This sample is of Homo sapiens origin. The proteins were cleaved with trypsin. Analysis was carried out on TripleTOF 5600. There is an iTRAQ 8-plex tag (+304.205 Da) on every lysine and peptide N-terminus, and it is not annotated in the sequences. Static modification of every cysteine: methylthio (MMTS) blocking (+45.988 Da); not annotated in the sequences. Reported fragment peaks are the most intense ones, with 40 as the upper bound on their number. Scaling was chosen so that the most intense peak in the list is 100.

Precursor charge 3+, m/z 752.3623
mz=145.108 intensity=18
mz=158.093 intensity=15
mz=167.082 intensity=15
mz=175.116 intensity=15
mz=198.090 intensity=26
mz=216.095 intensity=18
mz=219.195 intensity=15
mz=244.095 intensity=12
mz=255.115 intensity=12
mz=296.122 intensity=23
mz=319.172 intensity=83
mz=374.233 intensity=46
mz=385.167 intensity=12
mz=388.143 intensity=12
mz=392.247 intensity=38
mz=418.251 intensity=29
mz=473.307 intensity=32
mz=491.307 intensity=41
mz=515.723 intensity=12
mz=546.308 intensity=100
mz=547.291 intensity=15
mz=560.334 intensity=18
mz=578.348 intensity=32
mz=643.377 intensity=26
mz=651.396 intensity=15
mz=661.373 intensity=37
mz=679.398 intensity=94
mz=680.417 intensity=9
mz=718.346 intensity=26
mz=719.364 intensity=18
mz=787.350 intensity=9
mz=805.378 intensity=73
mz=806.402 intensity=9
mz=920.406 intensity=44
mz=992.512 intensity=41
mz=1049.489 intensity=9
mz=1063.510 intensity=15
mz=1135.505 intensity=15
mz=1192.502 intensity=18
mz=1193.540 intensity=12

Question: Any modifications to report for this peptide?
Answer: Negative.

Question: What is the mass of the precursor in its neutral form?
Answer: Taking the proton mass 1.00728 off the m/z and then multiplying by 3 gives 2254.065 Da.

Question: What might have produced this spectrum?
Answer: SVSTPSEAGSQDSGDGAVGSR
Chance of being right: 99%

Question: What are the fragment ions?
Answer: 158.09 is y1-NH3, 175.12 is y1, 216.10 is int SQ, 319.17 is y3, 388.14 is int GSQD, 392.25 is b1, 473.31 is b2-H2O, 491.31 is b2, 515.72 is y11-H2O^2, 546.31 is y6, 560.33 is b3-H2O, 578.35 is b3, 651.40 is a4, 661.37 is b4-H2O, 679.40 is b4, 718.35 is y8, 805.38 is y9, 920.41 is y10, 992.51 is b7, 1135.51 is y12, 1192.50 is y13

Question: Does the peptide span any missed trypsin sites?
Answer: No site was missed.